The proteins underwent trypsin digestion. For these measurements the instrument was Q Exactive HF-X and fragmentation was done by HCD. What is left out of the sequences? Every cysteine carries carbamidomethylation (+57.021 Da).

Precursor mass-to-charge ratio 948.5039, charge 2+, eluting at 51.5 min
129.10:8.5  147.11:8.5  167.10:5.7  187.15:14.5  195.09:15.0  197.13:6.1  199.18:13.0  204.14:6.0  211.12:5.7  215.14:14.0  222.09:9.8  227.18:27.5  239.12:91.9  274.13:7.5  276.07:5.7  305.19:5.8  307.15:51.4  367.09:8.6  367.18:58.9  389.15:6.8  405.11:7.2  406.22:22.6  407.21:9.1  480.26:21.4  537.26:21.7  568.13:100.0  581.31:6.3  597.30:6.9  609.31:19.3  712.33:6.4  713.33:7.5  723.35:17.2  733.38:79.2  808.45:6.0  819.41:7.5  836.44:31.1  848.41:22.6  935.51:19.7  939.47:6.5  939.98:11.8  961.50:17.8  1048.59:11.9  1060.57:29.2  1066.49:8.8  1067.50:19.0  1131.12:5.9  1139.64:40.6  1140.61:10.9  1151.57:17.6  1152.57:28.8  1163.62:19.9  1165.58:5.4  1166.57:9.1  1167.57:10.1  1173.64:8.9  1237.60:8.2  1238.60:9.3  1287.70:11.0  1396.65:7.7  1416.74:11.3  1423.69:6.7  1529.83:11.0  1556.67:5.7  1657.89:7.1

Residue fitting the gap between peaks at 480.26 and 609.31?
The distance between the peaks is 129.05, which fits the residue mass of glutamate (E), 129.04.

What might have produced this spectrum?
THQLENIVIDPVMVCK
Confidence: near certain

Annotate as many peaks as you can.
[(147.11, "y1"), (307.15, "y2"), (406.22, "y3"), (537.26, "y4"), (733.38, "y6"), (848.41, "y7"), (961.50, "y8"), (1060.57, "y9"), (1173.64, "y10"), (1287.70, "y11"), (1416.74, "y12"), (1529.83, "y13"), (1657.89, "y14"), (239.12, "b2"), (367.18, "b3"), (480.26, "b4"), (609.31, "b5"), (723.35, "b6"), (836.44, "b7"), (935.51, "b8"), (1048.59, "b9"), (1163.62, "b10"), (129.10, "y1-H2O"), (819.41, "b7-NH3"), (211.12, "a2"), (808.45, "a7"), (939.98, "precursor-NH3(2+)"), (197.13, "int PV")]

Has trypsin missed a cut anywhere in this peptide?
Zero.

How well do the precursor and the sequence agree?
The theoretical value, m/z 948.4895, yields a relative error of +15.2 ppm.

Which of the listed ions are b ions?
b2, b3, b4, b5, b6, b7, b8, b9 and b10.